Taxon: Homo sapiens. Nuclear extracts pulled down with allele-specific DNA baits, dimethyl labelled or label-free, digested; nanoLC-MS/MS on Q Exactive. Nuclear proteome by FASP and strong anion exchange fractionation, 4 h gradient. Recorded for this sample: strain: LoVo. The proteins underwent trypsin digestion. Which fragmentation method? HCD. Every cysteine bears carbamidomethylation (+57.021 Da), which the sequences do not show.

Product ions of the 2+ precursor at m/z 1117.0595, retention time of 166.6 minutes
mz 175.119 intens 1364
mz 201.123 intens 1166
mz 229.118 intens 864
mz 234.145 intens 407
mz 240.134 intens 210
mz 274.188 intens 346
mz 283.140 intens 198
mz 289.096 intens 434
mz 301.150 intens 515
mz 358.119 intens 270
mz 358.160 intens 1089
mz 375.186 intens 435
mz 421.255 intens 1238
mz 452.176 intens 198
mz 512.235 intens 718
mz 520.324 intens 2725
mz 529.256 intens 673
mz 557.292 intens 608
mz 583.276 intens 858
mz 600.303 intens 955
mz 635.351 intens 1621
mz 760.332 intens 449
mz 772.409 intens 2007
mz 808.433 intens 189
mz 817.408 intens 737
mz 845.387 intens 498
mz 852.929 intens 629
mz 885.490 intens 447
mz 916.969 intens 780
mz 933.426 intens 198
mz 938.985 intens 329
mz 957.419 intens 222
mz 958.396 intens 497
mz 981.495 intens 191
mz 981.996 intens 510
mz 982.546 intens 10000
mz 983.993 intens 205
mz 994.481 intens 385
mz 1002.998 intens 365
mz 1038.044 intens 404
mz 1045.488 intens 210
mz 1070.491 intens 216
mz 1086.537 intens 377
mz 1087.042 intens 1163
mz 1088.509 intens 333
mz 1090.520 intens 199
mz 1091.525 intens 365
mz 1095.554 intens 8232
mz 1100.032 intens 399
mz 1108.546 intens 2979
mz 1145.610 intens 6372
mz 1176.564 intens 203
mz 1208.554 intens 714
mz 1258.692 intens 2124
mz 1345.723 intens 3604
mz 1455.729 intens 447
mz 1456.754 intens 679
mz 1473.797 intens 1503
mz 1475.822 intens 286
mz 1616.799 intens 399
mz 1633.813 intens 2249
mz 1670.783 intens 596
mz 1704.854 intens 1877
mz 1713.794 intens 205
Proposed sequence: [Carbamyl]-DIEKACQSIYPLHDVFVR (confidence 0.95)
Modifications: carbamylation on the N-terminus
Chemical formula: C99H153N27O30S
Mass error: +2.1 ppm
Matched intensity: 71%
Bonds covered: 17 of 17
Protein match: Small ribosomal subunit protein eS1 (RPS3A, P61247)
Protein positions: 196-213
Precursor neutral mass: 2232.104 Da
Order taken from the database: none
Marked peaks:
* 175.119 = y1
* 201.123 = int(SI)
* 274.188 = y2
* 289.096 = int(CQ)
* 421.255 = y3
* 512.235 = b4-NH3
* 520.324 = y4
* 529.256 = b4
* 583.276 = b5-NH3
* 600.303 = b5
* 635.351 = y5
* 760.332 = b6
* 772.409 = y6
* 817.408 = y13++
* 852.929 = y14++
* 885.490 = y7
* 916.969 = y15++
* 957.419 = b8-H2O
* 958.396 = b8-NH3
* 981.495 = y16++
* 982.546 = y8
* 1038.044 = y17++
* 1070.491 = b9-H2O
* 1088.509 = b9
* 1108.546 = precursor-NH3++
* 1145.610 = y9
* 1258.692 = y10
* 1345.723 = y11
* 1456.754 = y12-NH3
* 1473.797 = y12
* 1616.799 = y13-NH3
* 1633.813 = y13
* 1704.854 = y14
* 1713.794 = b14